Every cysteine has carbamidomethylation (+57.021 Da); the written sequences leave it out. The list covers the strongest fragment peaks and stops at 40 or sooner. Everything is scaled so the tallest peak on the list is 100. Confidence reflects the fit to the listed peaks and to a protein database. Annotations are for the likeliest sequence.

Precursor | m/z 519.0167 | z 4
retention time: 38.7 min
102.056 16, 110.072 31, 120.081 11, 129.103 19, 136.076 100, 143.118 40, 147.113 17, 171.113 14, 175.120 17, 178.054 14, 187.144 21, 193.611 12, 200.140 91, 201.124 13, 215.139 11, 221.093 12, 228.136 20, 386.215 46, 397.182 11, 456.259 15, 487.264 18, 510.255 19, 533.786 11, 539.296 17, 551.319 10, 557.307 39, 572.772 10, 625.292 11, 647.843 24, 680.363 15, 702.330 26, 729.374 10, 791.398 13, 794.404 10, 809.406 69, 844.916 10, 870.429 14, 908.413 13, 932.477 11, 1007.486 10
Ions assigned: 175.12 = y1, 386.22 = y3, 193.61 = y3++, 487.26 = y4, 908.41 = y7, 1007.49 = y8, 572.77 = y9++, 702.33 = y12++, 809.41 = y14++, 456.26 = b4, 557.31 = b5, 533.79 = b10++, 647.84 = b12++, 729.37 = b13++, 539.30 = b5-H2O, 102.06 = a1, 143.12 = int(GI-CO), 171.11 = int(GI), 187.14 = int(IT-CO), 201.12 = int(IS), 215.14 = int(IT), 397.18 = int(STAH), 110.07 = imm H, 136.08 = imm Y
Proposed sequence: ERGITISTAHVEYETPNR - 99%
Molecular formula: C88H141N27O31 | Precursor mass error: +4.3 ppm | Explained intensity: 67% | Residues whose order the peaks leave open: E1-I4, S7-A9, P16-N17

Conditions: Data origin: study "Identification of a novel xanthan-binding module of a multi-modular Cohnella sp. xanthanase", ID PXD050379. Sample origin: Cohnella sp. Experimental condition: strain: 56 VKM B-36720; genome: JAZDQE000000000; material: culture supernatant (secretome); extract: in-gel tryptic digest. Digestion protease: trypsin. MS/MS on Q Exactive HF, fragmentation by HCD.